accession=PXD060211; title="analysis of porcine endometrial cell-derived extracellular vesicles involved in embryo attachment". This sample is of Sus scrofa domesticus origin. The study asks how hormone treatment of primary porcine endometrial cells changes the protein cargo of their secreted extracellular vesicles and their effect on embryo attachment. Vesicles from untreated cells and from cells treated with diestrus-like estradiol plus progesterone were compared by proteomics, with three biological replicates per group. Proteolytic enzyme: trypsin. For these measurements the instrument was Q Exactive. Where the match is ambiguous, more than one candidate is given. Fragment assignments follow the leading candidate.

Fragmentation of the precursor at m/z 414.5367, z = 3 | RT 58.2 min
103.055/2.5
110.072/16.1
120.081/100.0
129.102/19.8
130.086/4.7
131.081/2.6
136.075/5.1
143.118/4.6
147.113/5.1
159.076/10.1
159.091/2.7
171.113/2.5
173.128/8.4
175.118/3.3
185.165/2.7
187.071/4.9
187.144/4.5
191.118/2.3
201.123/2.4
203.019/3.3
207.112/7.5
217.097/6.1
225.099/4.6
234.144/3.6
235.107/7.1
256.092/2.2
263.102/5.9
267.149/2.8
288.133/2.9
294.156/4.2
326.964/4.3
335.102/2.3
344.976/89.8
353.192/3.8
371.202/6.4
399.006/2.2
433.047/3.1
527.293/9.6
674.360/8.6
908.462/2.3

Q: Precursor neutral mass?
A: In daltons, 1240.588, from (m/z − 1.00728) × 3.

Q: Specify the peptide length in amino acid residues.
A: Number of residues: 11.

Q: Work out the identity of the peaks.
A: 147.11: y1 +K, 234.14: y2 +S, 371.20: y3 +H, 527.29: y5 +GV, 674.36: y6 +F, 908.46: y8 +SF, 263.10: b2 +FD, 129.10: y1-H2O, 130.09: y1-NH3, 353.19: y3-H2O, 235.11: a2, 131.08: int(AS-CO), 159.08: int(AS), 187.07: int(DA), 225.10: int(HS), 294.16: int(GVH), 110.07: imm(H), 120.08: imm(F)

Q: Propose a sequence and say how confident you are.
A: FDASFFGVHSK (99%)

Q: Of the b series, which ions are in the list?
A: b2.